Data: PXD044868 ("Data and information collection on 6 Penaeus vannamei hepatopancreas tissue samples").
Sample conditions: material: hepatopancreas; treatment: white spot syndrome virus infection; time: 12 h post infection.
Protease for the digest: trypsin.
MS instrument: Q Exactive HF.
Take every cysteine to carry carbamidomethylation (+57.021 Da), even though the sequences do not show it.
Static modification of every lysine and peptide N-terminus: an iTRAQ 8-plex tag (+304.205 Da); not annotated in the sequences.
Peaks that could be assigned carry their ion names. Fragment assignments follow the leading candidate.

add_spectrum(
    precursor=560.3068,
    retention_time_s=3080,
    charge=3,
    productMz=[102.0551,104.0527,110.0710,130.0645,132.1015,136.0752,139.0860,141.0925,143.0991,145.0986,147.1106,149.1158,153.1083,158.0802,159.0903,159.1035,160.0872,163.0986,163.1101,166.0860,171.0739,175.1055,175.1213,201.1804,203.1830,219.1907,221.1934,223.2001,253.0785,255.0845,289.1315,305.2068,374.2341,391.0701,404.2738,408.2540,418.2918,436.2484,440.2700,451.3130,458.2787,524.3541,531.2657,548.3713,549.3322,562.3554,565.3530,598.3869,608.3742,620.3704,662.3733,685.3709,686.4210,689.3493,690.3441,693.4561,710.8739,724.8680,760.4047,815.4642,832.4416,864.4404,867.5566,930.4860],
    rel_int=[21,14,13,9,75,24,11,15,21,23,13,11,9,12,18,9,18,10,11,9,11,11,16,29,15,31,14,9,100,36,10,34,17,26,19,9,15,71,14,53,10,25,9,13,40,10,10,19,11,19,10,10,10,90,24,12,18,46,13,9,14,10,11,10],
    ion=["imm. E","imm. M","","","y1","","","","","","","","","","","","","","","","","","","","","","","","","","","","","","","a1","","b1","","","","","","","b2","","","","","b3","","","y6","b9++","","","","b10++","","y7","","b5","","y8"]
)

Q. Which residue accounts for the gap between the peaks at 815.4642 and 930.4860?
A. Subtraction gives 115.0218, which matches the residue mass of aspartate (D) (115.0269).

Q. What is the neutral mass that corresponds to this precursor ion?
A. 1677.899 Da [(m/z − 1.00728) × 3].

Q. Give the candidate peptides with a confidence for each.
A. {"MLAEDELRDAVL": "confident"}

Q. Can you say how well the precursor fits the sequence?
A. The deviation from the calculated m/z of 560.3044 is +4.3 ppm.

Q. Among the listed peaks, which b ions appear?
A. b1, b2, b3, b5, b9 and b10.

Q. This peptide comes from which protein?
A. small monomeric GTPase (C7M84_010492, A0A3R7MW78), residues 177 to 188.

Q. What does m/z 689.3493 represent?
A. m/z 689.3493 corresponds to b9++, i.e. the first 9 residues (MLAEDELRD), charge 2+.